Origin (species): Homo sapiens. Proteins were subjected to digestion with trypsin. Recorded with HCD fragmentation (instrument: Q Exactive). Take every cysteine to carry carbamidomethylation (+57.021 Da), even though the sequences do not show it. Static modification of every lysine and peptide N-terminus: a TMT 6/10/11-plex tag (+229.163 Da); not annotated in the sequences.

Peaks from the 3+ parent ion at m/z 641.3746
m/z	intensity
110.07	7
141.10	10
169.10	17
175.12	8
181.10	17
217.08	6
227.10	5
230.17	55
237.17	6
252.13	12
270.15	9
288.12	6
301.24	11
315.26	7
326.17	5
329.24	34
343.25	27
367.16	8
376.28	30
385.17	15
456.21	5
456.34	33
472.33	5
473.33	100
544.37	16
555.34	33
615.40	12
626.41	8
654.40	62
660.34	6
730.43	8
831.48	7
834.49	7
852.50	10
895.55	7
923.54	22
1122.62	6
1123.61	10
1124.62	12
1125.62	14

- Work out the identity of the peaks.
  376.28	y1+ +K
473.33	y2+ +P
237.17	y2++
544.37	y3+ +A
615.40	y4+ +A
730.43	y5+ +D
831.48	y6+ +T
329.24	b1+ +V
555.34	b3+ +PE
654.40	b4+ +V
852.50	b6+ +PT
923.54	b7+ +A
834.49	b6-H2O+
301.24	a1+
626.41	a4+
895.55	a7+
141.10	int AP-CO
169.10	int AP
217.08	int TD
227.10	int PE
252.13	int PTA-H2O
270.15	int PTA
288.12	int ATD
326.17	int PEV
385.17	int PATD
456.21	int PATDA
230.17	intact tag

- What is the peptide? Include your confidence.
  VPEVPTAPATDAAPK (confidence 99%)

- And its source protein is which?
  Septin-9 (SEPTIN9, Q9UHD8), residues 172 to 186.

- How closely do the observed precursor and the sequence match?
  Taking 641.3715 as the calculated m/z, the error equals +4.9 ppm.

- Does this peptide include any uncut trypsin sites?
  None were missed.